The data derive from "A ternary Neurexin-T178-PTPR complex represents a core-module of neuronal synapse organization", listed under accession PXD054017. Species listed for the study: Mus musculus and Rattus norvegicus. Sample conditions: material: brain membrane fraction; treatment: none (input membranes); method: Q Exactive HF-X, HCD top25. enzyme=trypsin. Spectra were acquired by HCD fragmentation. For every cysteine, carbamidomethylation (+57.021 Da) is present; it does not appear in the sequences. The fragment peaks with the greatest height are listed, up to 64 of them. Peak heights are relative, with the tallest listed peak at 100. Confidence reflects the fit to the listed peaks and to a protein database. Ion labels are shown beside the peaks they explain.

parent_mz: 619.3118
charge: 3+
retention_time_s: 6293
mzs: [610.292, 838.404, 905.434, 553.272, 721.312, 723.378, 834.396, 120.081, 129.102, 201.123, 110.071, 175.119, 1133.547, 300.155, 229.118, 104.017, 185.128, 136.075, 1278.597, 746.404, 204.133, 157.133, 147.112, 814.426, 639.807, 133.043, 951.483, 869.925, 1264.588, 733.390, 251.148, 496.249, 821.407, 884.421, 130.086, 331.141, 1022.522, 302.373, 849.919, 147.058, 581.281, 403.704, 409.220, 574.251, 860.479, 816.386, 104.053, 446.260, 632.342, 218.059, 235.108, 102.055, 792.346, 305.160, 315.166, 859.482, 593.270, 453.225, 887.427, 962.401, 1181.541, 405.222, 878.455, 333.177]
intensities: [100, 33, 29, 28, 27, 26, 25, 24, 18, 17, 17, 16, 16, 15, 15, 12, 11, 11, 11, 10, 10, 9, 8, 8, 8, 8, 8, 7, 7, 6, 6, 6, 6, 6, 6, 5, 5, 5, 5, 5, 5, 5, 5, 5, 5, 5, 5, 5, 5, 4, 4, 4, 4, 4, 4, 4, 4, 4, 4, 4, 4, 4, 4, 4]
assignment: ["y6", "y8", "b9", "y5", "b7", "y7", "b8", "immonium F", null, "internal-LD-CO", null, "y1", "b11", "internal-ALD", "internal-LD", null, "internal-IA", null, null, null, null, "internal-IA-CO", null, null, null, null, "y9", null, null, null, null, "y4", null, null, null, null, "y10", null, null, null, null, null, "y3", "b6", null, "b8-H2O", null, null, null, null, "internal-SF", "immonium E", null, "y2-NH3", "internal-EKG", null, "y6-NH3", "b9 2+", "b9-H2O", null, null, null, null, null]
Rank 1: GSEKGDFIALDLGGSSFR (confidence 99%)
Chemical formula: C81H126N22O28 | Calculated monoisotopic mass: 1854.9112 Da | Mass error: +1.3 ppm | Share of listed intensity explained: 65% | Cleavages seen: 11 of 17